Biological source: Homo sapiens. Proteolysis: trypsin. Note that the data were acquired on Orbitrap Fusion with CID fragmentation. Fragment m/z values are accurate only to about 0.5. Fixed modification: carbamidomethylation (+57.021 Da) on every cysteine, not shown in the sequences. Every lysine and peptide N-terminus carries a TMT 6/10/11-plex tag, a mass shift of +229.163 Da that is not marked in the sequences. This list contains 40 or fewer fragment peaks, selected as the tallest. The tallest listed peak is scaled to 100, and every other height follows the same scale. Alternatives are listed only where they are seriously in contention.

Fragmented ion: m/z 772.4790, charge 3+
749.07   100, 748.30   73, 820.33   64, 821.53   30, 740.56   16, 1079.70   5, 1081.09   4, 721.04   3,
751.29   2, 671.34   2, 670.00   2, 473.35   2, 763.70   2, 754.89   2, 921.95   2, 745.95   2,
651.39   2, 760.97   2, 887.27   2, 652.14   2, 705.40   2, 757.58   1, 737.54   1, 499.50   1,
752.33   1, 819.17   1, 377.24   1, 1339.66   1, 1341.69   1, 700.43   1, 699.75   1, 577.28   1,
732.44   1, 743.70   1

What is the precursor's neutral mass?
2314.415 Da, obtained as 3 × (m/z − 1.00728).

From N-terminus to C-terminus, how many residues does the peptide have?
12 residues.

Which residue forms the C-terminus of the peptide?
Lysine, written K.

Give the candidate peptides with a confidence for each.
FSLQDPPNKKPK (99%)

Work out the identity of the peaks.
748.30 = y7++, 820.33 = b5, 821.53 = b5 13C, 473.35 = y2